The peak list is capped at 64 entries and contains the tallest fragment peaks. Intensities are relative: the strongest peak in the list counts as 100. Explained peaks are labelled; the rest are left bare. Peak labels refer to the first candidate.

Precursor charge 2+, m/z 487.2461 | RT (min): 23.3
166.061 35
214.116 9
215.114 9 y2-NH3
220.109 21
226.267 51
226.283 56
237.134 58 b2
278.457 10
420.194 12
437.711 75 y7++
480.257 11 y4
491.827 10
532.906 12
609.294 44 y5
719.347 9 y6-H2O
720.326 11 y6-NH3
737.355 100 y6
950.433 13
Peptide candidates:
#1 VHQETFGR | secure
Elemental formula: C42H64N14O13 | Theoretical neutral mass: 972.4777 Da | Intensity explained: 58% | Bonds covered: 4 of 7 | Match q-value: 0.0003 | Protein match: Splicing factor 3B subunit 3 (CHLRE_08g372800v5, A0A2K3DHC5) | Protein's organism: Chlamydomonas reinhardtii | Neutral mass: 972.478 Da | Order not shown by the fragments: T5-R8

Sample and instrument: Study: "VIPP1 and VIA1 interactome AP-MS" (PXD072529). The study's record names Synechocystis sp. PCC 6803 and Chlamydomonas reinhardtii. Experimental condition: extract: co-immunoprecipitation eluate, in-gel trypsin digest. Proteins were subjected to digestion with trypsin. These are HCD spectra.